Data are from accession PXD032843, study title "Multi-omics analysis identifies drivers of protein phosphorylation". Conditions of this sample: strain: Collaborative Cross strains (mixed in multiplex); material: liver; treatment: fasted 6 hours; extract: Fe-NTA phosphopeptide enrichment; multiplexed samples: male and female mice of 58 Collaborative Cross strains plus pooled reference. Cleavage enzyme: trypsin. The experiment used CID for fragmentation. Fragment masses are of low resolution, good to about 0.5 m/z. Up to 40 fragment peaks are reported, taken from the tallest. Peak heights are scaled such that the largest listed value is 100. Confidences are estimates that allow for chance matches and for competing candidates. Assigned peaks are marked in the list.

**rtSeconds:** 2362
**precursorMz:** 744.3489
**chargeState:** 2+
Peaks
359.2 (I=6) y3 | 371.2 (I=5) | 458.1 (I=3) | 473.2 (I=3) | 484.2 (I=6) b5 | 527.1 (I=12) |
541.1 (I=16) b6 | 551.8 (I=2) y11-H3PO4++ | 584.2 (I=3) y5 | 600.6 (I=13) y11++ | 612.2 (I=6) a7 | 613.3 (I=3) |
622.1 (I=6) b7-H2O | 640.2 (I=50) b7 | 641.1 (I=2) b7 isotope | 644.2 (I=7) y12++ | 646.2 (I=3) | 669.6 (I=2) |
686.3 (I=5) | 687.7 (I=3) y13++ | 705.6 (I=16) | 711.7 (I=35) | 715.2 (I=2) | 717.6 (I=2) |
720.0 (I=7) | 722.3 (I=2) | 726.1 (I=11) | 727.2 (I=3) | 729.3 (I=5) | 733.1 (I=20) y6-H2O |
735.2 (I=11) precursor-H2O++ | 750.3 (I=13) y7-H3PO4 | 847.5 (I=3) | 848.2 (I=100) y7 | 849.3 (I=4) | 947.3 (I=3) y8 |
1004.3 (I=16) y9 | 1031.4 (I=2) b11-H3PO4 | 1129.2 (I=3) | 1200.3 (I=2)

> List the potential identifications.
[Acetyl]-ASSPVGVPS[Phospho]PQPSR
Posterior probability: 99%

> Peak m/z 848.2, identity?
The signal at m/z 848.2 is annotated y7: the last 7 residues (PSPQPSR), charge 1+.

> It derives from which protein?
Serine/threonine-protein kinase Sgk2 (Sgk2, Q9QZS5), residues 2 to 15.

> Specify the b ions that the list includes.
b5, b6 and b7.

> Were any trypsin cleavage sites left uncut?
No, none.